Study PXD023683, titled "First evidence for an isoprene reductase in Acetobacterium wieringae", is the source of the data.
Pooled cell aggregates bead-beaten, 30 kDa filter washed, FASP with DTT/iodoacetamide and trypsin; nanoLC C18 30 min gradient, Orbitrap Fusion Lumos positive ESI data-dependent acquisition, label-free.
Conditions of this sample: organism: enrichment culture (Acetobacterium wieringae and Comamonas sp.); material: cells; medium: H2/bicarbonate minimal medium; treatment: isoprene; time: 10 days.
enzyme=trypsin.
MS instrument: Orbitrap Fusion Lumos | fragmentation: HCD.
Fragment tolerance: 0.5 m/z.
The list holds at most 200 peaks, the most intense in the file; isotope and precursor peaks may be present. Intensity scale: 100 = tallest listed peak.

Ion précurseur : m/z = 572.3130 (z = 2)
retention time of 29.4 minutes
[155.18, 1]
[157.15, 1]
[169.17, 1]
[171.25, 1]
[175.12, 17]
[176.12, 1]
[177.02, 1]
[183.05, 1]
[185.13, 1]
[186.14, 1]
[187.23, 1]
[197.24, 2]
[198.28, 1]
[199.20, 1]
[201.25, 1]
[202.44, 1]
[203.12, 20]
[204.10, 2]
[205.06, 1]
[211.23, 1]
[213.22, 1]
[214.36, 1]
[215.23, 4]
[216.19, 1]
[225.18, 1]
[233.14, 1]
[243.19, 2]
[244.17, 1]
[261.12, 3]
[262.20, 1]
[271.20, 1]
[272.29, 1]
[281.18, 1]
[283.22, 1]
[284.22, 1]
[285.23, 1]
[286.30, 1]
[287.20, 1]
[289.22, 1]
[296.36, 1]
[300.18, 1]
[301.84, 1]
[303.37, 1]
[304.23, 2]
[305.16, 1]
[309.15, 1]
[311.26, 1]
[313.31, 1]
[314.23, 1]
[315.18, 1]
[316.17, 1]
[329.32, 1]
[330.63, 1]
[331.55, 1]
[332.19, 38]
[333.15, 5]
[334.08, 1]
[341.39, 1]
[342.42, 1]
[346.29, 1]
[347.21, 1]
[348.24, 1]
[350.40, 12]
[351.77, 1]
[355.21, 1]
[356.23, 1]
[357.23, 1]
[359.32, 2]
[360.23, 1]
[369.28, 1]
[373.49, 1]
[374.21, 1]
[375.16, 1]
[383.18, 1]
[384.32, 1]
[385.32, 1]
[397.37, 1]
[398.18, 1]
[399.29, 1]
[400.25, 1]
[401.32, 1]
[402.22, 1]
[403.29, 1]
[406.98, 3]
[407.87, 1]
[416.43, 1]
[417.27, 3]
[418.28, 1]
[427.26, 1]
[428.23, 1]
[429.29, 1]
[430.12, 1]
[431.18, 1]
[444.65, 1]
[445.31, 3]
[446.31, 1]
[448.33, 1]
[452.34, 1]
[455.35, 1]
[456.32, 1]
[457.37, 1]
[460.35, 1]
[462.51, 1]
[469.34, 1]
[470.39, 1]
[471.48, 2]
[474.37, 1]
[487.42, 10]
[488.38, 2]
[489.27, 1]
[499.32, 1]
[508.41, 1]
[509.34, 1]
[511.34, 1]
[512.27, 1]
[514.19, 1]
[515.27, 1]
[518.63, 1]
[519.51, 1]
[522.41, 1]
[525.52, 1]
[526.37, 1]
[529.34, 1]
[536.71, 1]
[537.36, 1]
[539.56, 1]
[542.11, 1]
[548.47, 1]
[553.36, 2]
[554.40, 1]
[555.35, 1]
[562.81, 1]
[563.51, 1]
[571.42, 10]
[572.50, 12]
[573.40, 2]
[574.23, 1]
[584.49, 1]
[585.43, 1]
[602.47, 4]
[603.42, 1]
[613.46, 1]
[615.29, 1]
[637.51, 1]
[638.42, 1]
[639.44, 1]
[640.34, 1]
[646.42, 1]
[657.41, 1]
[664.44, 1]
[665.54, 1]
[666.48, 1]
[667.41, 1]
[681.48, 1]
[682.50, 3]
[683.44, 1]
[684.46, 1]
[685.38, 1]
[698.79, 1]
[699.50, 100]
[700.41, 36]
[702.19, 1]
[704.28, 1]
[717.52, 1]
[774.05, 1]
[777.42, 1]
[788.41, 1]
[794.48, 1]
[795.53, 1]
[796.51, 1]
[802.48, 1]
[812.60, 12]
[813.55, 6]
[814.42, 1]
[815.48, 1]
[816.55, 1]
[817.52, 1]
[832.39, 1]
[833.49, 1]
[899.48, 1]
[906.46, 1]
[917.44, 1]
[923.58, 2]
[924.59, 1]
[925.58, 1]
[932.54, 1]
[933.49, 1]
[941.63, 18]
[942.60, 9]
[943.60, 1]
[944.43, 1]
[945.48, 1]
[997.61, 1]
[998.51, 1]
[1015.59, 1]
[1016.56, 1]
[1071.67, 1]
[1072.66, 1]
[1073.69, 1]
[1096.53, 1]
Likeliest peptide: AMEIPDAIRK
Confidence: 99%
Elemental formula: C49H86N14O15S; Precursor mass error: -0.3 ppm; Bond coverage: 5 of 9; Order taken from the database: A1-M2, A7-K10
Fragment assignments: y4 at 487.42 | y5 +D at 602.47 | y6 +P at 699.50 | y6 2+ at 350.40 | y7 +I at 812.60 | y7 2+ at 406.98 | y8 +E at 941.63 | b2 +AM at 203.12 | b3 +E at 332.19 | b4 +I at 445.31 | y6-NH3 at 682.50 | a2 at 175.12 | a4 at 417.27 | b4 isotope at 446.31 | y4 isotope at 488.38 | y5 isotope at 603.42 | y6-NH3 isotope at 683.44 | y6 isotope at 700.41 | y8 isotope at 942.60